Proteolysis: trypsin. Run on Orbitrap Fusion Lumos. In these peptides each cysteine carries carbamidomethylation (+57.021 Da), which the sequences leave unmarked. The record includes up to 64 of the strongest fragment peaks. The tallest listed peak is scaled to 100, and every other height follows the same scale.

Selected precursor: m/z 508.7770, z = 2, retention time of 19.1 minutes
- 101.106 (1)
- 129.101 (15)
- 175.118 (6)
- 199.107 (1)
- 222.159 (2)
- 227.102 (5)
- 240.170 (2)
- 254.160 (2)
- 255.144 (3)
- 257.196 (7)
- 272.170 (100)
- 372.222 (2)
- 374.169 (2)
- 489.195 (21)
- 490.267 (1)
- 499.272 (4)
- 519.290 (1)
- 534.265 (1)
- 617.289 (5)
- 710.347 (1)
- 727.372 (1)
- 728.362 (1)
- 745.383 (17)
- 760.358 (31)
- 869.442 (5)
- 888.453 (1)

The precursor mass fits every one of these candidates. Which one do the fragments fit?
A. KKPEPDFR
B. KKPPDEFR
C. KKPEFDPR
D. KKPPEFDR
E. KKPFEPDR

Select C (KKPEFDPR).

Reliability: 99%
Peaks accounted for:
272.170,y2
760.358,y6
489.195,internal PEFD
745.383,b6
257.196,b2
175.118,y1
227.102,internal PE
255.144,y2-NH3
240.170,b2-NH3
254.160,y2-H2O
374.169,internal PEF
101.106,a1
199.107,internal PE-CO
888.453,y7
534.265,y4
728.362,b6-NH3
727.372,b6-H2O